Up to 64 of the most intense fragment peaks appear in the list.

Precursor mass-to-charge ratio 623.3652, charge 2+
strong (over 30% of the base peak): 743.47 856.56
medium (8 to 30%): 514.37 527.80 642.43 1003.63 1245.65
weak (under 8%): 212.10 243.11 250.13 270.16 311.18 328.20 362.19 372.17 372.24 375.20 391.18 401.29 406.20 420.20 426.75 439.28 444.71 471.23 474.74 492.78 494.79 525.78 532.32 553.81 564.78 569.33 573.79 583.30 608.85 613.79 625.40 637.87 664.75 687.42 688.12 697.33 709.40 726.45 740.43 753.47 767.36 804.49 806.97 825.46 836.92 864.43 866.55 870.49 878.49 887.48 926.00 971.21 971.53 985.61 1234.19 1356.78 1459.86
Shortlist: no peptide assigned
Neutral mass: 1244.716 Da

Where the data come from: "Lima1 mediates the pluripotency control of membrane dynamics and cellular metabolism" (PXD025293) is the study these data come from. The sample originates from Mus musculus. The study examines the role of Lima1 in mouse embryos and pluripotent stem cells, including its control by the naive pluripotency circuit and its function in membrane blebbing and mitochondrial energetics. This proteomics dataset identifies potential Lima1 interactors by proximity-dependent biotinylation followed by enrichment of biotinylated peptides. Experimental condition: treatment: proximity-dependent biotinylation of Lima1 interactors; extract: anti-biotin antibody enrichment of biotinylated peptides. The proteins had been digested by trypsin. MS instrument: timsTOF Pro. Fragment peaks have been charge-reduced to 1+ wherever their charge could be determined.